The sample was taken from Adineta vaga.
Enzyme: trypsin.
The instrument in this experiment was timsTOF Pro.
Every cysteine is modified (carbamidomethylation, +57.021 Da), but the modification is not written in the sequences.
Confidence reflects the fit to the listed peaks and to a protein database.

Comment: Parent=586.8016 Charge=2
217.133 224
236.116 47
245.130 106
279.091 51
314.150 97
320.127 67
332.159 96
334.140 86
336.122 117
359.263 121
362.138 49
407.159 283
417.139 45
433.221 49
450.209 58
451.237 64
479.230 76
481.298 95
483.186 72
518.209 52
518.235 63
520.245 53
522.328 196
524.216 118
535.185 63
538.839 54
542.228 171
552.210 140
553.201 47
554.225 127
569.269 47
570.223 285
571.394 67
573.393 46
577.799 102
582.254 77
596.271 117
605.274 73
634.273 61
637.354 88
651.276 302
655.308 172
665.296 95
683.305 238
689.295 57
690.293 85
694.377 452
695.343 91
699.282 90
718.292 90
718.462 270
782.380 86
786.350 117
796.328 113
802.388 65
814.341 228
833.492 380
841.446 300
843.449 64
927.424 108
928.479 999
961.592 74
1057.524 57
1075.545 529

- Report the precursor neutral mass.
  1171.589 Da, i.e. (m/z − 1.00728) × 2.

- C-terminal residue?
  It is lysine (K).

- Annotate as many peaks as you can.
    359.263 y3 +IVK
  522.328 y4 +Y
  637.354 y5 +D
  694.377 y6 +G
  841.446 y7 +F
  928.479 y8 +S
  1075.545 y9 +F
  245.130 b2 +PF
  332.159 b3 +S
  479.230 b4 +F
  651.276 b6 +GD
  814.341 b7 +Y
  927.424 b8 +I
  314.150 b3-H2O
  518.235 b5-H2O
  796.328 b7-H2O
  217.133 a2
  786.350 a7
  577.799 precursor-H2O^2+
  320.127 int. FGD
  336.122 int. GDY
  407.159 int. SFGD
  483.186 int. FGDY

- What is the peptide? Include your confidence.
  PFSFGDYIVK
Reliability: confident
Other candidates: none close

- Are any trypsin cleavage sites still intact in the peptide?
  Zero.

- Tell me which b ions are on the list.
  b2, b3, b4, b6, b7 and b8.

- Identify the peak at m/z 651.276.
  Assignment for m/z 651.276: b6, i.e. the first 6 residues (PFSFGD), charge 1+.